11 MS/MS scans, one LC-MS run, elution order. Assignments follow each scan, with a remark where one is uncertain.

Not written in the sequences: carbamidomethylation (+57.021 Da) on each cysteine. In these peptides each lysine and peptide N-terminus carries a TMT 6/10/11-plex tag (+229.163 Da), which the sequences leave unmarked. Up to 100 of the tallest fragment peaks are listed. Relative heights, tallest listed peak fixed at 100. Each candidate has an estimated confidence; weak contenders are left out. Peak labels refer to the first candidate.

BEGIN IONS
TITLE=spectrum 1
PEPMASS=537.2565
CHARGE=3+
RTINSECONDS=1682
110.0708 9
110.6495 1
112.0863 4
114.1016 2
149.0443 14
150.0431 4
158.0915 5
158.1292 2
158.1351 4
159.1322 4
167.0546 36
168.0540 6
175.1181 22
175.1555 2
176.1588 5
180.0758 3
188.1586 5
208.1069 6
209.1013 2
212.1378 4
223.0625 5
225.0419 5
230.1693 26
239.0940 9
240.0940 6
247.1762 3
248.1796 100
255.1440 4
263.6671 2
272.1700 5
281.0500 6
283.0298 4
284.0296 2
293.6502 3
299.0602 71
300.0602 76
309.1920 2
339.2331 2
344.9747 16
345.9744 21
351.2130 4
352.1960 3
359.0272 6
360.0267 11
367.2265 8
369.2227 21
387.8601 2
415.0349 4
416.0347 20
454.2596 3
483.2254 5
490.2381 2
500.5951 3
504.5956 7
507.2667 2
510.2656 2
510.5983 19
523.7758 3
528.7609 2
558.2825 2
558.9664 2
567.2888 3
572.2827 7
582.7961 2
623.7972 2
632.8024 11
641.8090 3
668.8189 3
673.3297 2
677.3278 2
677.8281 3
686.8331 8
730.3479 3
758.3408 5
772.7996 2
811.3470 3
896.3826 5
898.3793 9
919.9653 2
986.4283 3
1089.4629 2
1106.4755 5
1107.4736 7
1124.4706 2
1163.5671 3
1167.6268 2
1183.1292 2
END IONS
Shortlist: unidentified
Neutral mass: 1608.748 Da

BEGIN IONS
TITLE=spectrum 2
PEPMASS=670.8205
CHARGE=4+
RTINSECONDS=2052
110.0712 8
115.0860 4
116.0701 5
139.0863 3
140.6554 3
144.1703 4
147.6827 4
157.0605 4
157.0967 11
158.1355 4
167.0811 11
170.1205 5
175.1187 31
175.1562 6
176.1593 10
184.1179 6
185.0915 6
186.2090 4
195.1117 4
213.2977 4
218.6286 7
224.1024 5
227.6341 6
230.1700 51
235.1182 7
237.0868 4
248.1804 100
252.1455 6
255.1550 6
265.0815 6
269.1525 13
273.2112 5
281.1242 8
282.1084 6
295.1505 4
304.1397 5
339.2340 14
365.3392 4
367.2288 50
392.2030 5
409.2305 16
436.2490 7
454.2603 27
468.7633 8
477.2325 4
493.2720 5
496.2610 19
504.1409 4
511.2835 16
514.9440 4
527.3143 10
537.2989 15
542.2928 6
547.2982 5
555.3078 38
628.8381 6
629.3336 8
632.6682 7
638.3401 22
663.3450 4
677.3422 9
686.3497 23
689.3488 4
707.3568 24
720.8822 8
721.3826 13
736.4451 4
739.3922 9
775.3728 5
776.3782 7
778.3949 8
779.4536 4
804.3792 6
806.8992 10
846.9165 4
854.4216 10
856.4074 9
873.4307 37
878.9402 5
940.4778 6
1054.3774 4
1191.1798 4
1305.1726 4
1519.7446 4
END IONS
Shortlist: no confident match
Neutral mass: 2679.253 Da

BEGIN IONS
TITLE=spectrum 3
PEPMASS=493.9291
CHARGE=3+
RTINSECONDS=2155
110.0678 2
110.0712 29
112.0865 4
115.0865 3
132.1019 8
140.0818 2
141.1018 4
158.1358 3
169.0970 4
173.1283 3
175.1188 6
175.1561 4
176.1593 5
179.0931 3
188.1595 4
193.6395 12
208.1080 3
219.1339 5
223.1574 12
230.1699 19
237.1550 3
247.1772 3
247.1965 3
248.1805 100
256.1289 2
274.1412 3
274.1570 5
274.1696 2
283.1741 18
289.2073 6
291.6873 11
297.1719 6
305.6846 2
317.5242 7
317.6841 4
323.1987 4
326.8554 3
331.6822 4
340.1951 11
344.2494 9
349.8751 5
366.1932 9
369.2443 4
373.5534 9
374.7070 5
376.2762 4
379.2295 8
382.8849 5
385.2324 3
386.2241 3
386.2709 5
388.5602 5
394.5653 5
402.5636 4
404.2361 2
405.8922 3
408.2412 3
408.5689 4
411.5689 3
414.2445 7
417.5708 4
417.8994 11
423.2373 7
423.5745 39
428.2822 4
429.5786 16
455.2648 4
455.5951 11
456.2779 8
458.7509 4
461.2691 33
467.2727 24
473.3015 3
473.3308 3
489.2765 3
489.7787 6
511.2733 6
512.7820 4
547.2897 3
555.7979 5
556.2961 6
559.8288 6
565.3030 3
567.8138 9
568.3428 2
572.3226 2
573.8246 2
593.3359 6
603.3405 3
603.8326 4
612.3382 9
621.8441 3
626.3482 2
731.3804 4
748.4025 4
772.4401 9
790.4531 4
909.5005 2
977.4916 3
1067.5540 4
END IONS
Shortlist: unassigned
Neutral mass: 1478.765 Da

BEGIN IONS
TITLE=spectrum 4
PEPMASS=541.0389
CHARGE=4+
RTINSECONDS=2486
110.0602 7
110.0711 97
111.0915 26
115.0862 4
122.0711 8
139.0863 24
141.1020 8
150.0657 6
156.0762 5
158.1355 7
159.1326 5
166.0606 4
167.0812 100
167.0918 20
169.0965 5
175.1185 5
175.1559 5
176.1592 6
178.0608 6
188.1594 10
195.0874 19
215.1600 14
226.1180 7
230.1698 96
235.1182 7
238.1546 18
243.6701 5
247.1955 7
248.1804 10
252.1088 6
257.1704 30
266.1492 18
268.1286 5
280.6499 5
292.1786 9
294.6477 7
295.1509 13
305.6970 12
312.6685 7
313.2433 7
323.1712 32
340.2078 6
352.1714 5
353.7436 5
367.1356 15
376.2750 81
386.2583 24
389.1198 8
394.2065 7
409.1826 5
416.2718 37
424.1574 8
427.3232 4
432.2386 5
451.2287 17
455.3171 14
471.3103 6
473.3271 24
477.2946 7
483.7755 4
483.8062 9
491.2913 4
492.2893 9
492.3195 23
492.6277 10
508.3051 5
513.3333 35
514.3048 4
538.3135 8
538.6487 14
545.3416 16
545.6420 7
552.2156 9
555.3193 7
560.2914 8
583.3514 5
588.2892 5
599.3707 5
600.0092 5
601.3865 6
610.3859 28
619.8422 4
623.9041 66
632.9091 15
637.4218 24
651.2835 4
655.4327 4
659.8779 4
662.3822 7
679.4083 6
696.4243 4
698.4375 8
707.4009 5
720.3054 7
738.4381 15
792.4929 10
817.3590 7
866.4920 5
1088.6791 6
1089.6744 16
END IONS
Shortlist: unassigned
Neutral mass: 2160.126 Da

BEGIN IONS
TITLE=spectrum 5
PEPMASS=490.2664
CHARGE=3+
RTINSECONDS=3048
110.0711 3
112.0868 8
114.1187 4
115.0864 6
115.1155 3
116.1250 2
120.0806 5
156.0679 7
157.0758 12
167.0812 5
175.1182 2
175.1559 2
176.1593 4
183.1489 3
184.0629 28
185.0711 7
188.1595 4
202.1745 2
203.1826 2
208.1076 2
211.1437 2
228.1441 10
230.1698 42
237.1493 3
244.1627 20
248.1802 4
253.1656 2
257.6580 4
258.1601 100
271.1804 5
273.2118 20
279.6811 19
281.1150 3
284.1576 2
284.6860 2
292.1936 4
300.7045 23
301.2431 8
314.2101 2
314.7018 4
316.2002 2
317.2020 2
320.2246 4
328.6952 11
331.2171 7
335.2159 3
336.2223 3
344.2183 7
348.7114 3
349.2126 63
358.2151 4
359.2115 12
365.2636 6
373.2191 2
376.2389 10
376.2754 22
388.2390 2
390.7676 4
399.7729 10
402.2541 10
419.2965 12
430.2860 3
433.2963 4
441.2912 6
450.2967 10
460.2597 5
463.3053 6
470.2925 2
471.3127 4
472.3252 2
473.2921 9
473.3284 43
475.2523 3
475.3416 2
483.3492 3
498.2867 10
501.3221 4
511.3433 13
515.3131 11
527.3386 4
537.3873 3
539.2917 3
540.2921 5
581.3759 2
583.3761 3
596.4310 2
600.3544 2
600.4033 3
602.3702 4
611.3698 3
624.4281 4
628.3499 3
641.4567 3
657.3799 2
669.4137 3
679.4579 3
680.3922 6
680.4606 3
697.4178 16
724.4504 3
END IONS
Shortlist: no reliable match
Neutral mass: 1467.777 Da

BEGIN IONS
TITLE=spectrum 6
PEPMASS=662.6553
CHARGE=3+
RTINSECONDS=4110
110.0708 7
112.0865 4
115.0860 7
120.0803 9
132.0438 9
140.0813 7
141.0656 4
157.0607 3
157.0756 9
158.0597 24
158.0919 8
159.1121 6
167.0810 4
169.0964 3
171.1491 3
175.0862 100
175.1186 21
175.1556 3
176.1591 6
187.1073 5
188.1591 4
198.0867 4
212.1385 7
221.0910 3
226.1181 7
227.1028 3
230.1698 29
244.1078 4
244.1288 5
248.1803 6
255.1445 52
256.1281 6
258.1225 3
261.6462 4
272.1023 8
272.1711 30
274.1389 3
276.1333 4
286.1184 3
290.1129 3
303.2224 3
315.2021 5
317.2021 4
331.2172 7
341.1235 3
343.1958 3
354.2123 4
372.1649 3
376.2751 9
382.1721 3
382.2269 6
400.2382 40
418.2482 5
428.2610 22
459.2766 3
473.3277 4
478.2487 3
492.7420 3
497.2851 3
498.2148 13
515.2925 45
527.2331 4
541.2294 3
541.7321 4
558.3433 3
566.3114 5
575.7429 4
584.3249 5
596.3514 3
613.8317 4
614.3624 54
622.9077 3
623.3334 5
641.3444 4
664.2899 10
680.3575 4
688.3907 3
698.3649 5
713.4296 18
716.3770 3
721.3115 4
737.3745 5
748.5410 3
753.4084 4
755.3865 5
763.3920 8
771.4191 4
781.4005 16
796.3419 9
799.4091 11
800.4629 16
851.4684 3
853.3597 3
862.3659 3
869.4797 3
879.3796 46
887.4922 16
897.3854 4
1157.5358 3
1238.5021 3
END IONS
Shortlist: no confident match
Neutral mass: 1984.944 Da

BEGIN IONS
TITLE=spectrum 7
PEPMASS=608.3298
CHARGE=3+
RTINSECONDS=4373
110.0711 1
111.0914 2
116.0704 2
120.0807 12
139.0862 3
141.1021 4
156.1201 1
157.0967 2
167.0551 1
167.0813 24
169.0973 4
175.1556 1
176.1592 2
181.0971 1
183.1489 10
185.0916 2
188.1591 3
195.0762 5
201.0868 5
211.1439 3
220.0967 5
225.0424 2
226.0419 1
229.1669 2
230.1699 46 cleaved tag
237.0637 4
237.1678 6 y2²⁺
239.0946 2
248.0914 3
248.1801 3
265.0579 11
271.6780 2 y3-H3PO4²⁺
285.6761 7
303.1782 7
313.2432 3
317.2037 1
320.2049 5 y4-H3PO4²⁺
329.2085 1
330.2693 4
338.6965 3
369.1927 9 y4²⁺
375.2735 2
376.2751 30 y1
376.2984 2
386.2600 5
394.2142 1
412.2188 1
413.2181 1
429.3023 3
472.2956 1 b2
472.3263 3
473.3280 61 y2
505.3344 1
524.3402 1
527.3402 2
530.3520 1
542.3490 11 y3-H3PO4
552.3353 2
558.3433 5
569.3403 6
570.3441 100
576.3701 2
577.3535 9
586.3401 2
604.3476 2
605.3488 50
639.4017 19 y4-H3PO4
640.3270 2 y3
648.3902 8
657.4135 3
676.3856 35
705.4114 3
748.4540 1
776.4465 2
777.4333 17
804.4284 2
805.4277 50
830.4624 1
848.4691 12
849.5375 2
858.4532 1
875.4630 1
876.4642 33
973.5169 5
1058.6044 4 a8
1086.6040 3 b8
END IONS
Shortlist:
- LEVVTMPSPS[Phospho]PK (prob. 30%)
Neutral mass: 1821.968 Da

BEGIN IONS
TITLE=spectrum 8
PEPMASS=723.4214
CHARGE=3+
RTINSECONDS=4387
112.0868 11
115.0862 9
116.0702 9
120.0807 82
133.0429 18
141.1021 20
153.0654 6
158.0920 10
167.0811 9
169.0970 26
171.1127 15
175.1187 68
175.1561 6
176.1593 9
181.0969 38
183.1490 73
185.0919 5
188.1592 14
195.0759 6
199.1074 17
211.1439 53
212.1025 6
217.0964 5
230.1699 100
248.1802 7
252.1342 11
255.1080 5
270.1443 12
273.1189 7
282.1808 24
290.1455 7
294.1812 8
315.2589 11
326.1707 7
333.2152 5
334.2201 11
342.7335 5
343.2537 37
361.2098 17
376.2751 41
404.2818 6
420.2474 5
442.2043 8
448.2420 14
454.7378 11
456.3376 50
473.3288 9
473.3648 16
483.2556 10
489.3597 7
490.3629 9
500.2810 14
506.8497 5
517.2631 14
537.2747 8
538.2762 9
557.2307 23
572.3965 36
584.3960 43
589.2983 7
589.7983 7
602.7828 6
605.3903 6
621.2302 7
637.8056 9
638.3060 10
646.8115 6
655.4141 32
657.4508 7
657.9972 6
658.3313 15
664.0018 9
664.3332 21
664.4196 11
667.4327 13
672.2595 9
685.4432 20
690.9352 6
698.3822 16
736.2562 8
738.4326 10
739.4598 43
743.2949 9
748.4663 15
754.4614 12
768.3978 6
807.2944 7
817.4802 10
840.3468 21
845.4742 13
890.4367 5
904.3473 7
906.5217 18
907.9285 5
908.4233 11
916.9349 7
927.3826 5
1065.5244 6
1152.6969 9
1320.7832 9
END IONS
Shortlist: no confident match
Neutral mass: 2167.242 Da

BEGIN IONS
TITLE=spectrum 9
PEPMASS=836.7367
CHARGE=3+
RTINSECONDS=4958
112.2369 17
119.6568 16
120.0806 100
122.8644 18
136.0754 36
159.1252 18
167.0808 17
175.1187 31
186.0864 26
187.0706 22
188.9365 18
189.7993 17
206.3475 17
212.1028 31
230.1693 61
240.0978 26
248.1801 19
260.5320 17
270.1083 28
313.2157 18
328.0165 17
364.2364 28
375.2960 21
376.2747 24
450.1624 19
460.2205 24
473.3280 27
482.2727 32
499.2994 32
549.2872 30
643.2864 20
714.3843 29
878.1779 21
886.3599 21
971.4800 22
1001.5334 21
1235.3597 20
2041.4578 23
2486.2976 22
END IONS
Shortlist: none found
Neutral mass: 2507.188 Da

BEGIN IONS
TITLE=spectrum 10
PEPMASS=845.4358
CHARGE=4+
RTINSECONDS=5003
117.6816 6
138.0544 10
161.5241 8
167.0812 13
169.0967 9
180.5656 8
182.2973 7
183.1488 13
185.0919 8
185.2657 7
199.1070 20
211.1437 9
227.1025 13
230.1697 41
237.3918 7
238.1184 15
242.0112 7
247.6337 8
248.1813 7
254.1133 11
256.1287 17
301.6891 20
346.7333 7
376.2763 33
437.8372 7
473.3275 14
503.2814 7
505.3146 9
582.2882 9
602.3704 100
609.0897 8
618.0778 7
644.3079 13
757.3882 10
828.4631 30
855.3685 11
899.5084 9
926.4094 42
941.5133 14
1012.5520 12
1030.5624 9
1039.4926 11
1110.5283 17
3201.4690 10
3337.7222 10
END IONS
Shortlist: no confident match
Neutral mass: 3377.714 Da

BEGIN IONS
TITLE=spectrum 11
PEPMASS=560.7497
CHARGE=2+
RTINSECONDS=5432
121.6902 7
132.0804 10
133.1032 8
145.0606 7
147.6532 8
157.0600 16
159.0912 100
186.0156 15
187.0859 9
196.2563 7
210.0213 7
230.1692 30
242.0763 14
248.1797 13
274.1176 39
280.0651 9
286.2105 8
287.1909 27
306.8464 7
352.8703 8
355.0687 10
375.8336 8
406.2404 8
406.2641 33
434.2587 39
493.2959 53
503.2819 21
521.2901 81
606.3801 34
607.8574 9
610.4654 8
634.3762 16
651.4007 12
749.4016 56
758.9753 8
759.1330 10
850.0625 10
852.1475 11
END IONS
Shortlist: no peptide assigned
Neutral mass: 1119.485 Da

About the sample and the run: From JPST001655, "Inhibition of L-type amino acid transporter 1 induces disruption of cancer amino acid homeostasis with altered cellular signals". The biological material was derived from Homo sapiens. Sample conditions: material: biliary tract cancer cells; strain: KKU-100; time: 30 min; extract: Fe(III)-IMAC phosphopeptide enrichment. Proteins were subjected to digestion with trypsin. The data come from Q Exactive.